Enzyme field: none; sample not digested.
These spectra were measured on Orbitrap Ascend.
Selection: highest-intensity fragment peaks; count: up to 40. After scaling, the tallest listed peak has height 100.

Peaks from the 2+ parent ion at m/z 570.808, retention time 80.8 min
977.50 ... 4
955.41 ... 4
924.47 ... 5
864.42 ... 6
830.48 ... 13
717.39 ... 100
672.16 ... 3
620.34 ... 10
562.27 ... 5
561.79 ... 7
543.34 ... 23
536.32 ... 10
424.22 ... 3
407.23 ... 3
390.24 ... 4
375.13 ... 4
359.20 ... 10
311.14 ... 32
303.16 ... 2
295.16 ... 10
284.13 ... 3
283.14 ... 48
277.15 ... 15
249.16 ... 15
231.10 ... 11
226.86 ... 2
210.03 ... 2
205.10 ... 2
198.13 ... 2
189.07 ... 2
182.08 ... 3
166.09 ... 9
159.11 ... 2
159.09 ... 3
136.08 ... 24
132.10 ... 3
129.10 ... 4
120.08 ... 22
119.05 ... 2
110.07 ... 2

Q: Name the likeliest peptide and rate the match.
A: FYIPPVNKY - firm

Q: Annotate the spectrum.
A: y1 (182.08) | y5 (620.34) | y6^2+ (359.20) | y7 (830.48) | b2 (311.14) | b3 (424.22) | b6 (717.39) | y7-NH3^2+ (407.23) | a2 (283.14) | int(YI-CO) (249.16) | int(YI) (277.15) | int(PPVNK) (536.32) | imm F (120.08) | imm Y (136.08)

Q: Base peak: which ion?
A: m/z: 717.39 | Ion: b6 | Description: the first 6 residues (FYIPPV), charge 1+

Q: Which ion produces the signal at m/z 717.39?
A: Identity of m/z 717.39: b6 - the first 6 residues (FYIPPV), charge 1+.

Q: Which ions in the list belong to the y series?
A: y1, y5, y6 and y7.

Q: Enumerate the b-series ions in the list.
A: b2, b3 and b6.